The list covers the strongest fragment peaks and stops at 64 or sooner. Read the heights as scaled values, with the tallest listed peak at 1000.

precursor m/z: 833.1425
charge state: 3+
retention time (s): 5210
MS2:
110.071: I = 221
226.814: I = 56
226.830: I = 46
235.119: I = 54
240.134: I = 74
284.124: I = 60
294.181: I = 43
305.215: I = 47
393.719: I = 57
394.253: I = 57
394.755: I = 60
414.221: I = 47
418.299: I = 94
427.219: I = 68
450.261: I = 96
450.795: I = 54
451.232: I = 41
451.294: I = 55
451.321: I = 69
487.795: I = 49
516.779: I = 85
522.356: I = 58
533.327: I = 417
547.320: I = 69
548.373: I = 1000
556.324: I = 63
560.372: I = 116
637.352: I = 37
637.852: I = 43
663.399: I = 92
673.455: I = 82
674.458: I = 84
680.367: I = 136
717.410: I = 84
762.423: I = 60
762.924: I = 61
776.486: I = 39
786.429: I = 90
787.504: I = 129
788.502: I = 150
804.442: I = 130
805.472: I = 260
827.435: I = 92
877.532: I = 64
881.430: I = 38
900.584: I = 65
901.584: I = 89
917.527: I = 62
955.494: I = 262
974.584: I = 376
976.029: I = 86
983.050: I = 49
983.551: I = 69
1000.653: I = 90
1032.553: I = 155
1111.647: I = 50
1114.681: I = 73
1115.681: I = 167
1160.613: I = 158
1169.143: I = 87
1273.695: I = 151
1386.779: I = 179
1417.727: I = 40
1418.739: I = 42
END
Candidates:
#1 [+304.2071]-LDPSSLDQLLHPTLDPK[+304.2071] (confidence 0.99)
Intensity explained: 57%
Protein match: Pyruvate, phosphate dikinase (ppdK, Q6MNT6)
Protein's organism: Bdellovibrio bacteriovorus
Measured neutral mass: 2496.406 Da
Order not shown by the fragments: P3-S4
Identified fragments: 110.071 = imm. H; 235.119 = internal HP; 305.215 = whole tag; 418.299 = b1; 427.219 = internal PTLD; 451.321 = y1; 487.795 = y6++; 533.327 = b2; 547.320 = y7-H2O++; 548.373 = y2; 556.324 = y7++; 663.399 = y3; 717.410 = b4; 762.423 = b11++; 762.924 = b11++ isotope; 776.486 = y4; 786.429 = b5-H2O; 804.442 = b5; 877.532 = y5; 917.527 = b6; 974.584 = y6; 983.050 = y15++; 983.551 = y15++ isotope; 1032.553 = b7; 1111.647 = y7; 1160.613 = b8; 1273.695 = b9; 1386.779 = b10

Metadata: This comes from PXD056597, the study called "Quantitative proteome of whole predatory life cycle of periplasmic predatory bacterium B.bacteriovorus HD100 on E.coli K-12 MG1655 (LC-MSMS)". This one is from Bdellovibrio bacteriovorus HD100. Digest: trypsin. The peptides were measured on Orbitrap Fusion Lumos.